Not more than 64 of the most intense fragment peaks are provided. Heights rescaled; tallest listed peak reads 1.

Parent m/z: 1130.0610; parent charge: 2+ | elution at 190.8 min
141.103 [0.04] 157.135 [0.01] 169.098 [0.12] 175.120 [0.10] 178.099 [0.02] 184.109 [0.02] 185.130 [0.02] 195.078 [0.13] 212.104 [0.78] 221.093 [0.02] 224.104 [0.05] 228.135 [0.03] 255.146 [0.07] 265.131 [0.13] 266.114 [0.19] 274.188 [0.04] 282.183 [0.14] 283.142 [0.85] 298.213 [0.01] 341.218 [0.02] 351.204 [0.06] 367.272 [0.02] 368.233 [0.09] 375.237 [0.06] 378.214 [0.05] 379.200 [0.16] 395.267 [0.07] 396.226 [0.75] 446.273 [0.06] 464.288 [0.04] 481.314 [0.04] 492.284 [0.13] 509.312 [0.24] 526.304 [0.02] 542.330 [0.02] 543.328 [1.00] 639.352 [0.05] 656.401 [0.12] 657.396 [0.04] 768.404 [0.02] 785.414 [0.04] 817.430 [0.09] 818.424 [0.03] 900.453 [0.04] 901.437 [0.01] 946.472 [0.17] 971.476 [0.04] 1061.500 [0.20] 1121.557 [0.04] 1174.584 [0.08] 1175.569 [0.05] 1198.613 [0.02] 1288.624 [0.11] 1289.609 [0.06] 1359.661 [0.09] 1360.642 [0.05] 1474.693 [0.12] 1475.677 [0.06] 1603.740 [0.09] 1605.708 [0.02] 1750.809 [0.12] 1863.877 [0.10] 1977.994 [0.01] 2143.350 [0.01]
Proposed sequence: NPAIIFEDAN(deam)LDEC(cam)IPATVR
Confidence in the match: 99%
Lower-ranked matches: none in contention
Modified residues: deamidation on N10 and carbamidomethylation on C14; Precursor mass error: +8.2 ppm; Intensity explained: 84%; Bond coverage: 14 of 19; Measured neutral mass: 2258.107 Da; Stretches of unproven order: N1-P2, N10-C14
Peak annotations:
  141.10 internal-PA-CO
  157.14 internal-AI-CO
  169.10 internal-PA
  175.12 y1
  184.11 a2
  185.13 internal-AI
  195.08 b2-NH3
  212.10 b2
  255.15 a3
  265.13 b3-H2O
  266.11 b3-NH3
  274.19 y2
  282.18 internal-PAI
  283.14 b3
  298.21 internal-AII
  368.23 a4
  375.24 y3
  378.21 b4-H2O
  379.20 b4-NH3
  395.27 internal-PAII
  396.23 b4
  446.27 y4
  481.31 a5
  492.28 b5-NH3
  509.31 b5
  526.30 y5-NH3
  543.33 y5
  639.35 b6-NH3
  656.40 y6
  768.40 b7-NH3
  785.41 b7
  900.45 b8
  971.48 b9
  1121.56 p-NH3++
  1288.62 y11
  1359.66 y12
  1474.69 y13
  1603.74 y14
  1750.81 y15
  1863.88 y16

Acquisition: The specimen is from Homo sapiens. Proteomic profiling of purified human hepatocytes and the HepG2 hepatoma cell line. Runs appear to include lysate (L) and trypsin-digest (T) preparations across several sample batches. Conditions of this sample: method: Q Exactive, LC-MS/MS. Enzyme used for proteolysis: trypsin. MS/MS fragmentation: HCD.